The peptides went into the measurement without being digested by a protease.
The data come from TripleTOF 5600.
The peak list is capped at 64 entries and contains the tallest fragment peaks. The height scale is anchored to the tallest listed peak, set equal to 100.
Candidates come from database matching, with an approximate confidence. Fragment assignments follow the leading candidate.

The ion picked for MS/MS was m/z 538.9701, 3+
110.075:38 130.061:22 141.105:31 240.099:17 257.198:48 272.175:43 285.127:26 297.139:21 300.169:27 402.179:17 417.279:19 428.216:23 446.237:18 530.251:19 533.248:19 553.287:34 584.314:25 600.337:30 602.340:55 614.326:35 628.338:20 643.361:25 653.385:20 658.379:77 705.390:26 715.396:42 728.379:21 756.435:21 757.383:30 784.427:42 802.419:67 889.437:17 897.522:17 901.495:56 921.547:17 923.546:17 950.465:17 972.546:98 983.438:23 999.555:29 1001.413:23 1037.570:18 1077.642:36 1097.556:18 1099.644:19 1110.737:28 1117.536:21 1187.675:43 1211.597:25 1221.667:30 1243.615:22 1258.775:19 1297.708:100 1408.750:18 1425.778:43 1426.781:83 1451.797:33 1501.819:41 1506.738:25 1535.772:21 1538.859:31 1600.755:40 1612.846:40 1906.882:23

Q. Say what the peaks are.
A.
446.237 → y4+
602.340 → y5+
715.396 → y6+
802.419 → y7+
901.495 → y8+
972.546 → y9+
1187.675 → y11+
658.379 → y12++
1501.819 → y13+
300.169 → b2+
428.216 → b3+
643.361 → b5+
1426.781 → b12+
584.314 → y5-H2O+
784.427 → y7-H2O+
1297.708 → y12-H2O+
1408.750 → b12-H2O+
705.390 → b12-NH3++
272.175 → a2+
402.179 → int WQS

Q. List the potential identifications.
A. LWQSKAVSIREQLG 99%

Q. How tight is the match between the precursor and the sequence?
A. The deviation from the calculated m/z of 538.9703 is -0.3 ppm.

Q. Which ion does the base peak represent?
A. At m/z 1297.708: y12-H2O+, corresponding to the last 12 residues (QSKAVSIREQLG), charge 1+ after loss of water.